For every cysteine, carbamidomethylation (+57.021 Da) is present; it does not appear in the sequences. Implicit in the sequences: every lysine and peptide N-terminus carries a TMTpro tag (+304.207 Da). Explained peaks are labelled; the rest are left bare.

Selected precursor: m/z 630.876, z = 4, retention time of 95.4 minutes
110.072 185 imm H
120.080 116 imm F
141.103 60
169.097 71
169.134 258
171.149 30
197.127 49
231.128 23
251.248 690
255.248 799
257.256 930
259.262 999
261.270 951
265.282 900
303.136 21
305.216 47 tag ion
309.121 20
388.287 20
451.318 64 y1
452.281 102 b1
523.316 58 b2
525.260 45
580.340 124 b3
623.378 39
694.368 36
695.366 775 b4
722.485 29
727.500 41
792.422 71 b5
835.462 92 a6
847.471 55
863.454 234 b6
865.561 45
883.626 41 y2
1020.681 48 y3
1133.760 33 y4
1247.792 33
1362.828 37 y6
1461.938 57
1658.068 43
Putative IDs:
1. FAGDPAPVVNDIHKK	near certain
Chemical formula: C97[13C]21H189N23[15N]6O30 | Theoretical neutral mass: 2519.4682 Da | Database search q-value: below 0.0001

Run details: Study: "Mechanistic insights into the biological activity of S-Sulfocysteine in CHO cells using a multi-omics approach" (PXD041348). The sample analysed here came from Cricetulus griseus. Sample details: run type: fraction series; strain: CHO-K1 GS; material: cells; extract: tryptic peptides, high pH reversed-phase fraction; fraction: fraction 3. The protease used was trypsin. Measured on timsTOF Pro.